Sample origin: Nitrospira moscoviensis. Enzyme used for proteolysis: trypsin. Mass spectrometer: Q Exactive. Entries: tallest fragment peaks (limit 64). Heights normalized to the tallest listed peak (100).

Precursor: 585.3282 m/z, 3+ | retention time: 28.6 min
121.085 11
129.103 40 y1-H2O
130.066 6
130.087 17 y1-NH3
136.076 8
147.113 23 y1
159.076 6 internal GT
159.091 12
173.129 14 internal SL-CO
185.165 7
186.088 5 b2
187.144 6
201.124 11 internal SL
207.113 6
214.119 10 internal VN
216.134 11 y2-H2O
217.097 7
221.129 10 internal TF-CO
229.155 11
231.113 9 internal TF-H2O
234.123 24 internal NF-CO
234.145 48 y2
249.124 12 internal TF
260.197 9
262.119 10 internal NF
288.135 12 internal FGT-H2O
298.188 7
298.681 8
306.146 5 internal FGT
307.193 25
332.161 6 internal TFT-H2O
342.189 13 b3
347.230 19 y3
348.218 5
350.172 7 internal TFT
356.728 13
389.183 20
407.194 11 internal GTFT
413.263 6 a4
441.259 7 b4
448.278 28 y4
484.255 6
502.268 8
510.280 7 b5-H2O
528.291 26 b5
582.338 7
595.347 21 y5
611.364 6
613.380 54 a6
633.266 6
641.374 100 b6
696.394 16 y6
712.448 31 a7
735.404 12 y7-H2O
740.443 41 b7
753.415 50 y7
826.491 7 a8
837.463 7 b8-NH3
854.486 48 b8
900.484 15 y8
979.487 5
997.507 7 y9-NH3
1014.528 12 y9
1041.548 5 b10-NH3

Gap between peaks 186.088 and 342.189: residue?
The difference is 156.101, which corresponds to arginine (R), residue mass 156.101.

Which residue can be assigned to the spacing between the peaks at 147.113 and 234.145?
The gap amounts to 87.032; the matching residue is serine (S) at residue mass 87.032.

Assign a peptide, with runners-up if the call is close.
{"GQRVSLVNFGTFTISK": 0.99}

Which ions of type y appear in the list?
y1, y2, y3, y4, y5, y6, y7, y8 and y9.

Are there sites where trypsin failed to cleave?
Total missed: 1 (after R3).

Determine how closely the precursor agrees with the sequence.
theoretical_mz=585.3247; error=+6.0 ppm.